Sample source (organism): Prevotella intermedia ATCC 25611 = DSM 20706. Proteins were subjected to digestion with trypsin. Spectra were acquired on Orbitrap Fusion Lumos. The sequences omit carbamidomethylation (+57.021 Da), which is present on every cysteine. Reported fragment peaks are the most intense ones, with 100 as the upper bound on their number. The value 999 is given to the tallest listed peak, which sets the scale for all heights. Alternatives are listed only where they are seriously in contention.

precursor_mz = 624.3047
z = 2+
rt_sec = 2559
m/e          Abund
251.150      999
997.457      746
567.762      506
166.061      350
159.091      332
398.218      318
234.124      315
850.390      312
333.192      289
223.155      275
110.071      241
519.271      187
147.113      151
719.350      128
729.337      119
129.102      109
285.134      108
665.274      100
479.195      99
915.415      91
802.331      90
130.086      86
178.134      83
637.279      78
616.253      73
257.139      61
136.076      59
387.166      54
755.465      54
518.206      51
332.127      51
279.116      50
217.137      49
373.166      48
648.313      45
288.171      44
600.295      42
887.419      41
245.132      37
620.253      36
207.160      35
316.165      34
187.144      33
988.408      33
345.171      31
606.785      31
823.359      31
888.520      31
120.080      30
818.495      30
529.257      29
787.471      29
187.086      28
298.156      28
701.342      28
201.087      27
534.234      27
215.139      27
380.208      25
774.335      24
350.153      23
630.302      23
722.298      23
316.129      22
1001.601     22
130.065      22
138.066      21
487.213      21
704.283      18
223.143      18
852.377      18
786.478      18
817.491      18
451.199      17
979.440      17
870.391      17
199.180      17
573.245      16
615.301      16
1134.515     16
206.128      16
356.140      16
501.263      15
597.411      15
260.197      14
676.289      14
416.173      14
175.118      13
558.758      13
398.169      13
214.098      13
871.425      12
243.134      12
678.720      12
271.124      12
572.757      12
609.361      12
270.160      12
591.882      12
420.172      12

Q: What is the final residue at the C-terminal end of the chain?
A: K = lysine.

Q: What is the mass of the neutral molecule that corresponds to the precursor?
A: 1246.595 Da [(m/z − 1.00728) × 2].

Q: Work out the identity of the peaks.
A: [(147.113, "y1"), (333.192, "y2"), (519.271, "y3"), (648.313, "y4"), (719.350, "y5"), (850.390, "y6"), (997.457, "y7"), (1134.515, "y8"), (567.762, "y8++"), (251.150, "b2"), (398.218, "b3"), (529.257, "b4"), (600.295, "b5"), (729.337, "b6"), (915.415, "b7"), (129.102, "y1-H2O"), (130.086, "y1-NH3"), (316.165, "y2-NH3"), (501.263, "y3-H2O"), (630.302, "y4-H2O"), (701.342, "y5-H2O"), (979.440, "y7-H2O"), (558.758, "y8-H2O++"), (380.208, "b3-H2O"), (223.155, "a2"), (887.419, "a7"), (615.301, "p-H2O++"), (201.087, "internal-AE"), (257.139, "internal-HF-CO"), (279.116, "internal-FM"), (285.134, "internal-HF"), (316.129, "internal-EW"), (332.127, "internal-MAE"), (345.171, "internal-WW-CO"), (350.153, "internal-FMA"), (373.166, "internal-WW"), (387.166, "internal-AEW"), (416.173, "internal-HFM"), (479.195, "internal-FMAE"), (487.213, "internal-HFMA"), (518.206, "internal-MAEW"), (573.245, "internal-AEWW"), (110.071, "imm. H"), (120.080, "imm. F"), (159.091, "imm. W")]

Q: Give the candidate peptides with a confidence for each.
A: LHFMAEWWK
Assignment confidence: 99%
Also possible: -